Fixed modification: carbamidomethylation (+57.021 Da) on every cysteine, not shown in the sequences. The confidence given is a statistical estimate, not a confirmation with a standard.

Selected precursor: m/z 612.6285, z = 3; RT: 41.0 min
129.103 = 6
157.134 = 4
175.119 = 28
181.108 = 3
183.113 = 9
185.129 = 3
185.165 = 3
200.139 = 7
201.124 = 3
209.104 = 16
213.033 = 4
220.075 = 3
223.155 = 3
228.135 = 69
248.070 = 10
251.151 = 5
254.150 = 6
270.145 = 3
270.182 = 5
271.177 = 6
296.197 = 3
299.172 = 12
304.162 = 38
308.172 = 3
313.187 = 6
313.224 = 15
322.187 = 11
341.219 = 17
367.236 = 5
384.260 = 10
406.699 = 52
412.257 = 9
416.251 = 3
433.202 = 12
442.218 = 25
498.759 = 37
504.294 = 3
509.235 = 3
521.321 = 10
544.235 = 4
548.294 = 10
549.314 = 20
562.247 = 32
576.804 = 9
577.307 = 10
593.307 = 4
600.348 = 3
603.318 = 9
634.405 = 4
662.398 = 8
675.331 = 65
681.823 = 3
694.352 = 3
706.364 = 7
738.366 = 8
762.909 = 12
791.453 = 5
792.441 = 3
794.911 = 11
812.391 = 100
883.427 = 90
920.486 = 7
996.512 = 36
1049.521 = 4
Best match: SCILRPGGSEDASAM[+15.9949]LR, 90%
Mods: oxidation on M15
Chemical formula: C73H126N24O27S2
Calculated monoisotopic mass: 1834.8666 Da
Error: -1.6 ppm
Bond coverage: 5 of 16
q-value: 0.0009
Source protein: Thimet oligopeptidase (THOP1, P52888)
Protein's organism: Homo sapiens
Measured neutral mass: 1834.864 Da
Fragment assignments:
175.12 → y1
220.08 → a2
248.07 → b2
271.18 → y2-NH3
593.31 → y5
600.35 → y6-CH4SO
681.82 → y13++
706.36 → y14-CH4SO++
738.37 → y14++
762.91 → y15-CH4SO++
794.91 → y15++
Probable co-eluting peptide: AGVLAHLEEER [z=2] - b3 228.14, y2 304.16, b4 341.22, b5 412.26, y3 433.20, b6 549.31, y4 562.25, b7 662.40, y5 675.33, y6 812.39, y7 883.43, b9 920.49, y8 996.51, b10 1049.52

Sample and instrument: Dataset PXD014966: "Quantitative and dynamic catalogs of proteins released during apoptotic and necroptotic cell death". The sample was prepared from Homo sapiens. The sample: time: 1 h; method: label-free. Cleaved with trypsin. Fragmentation: HCD.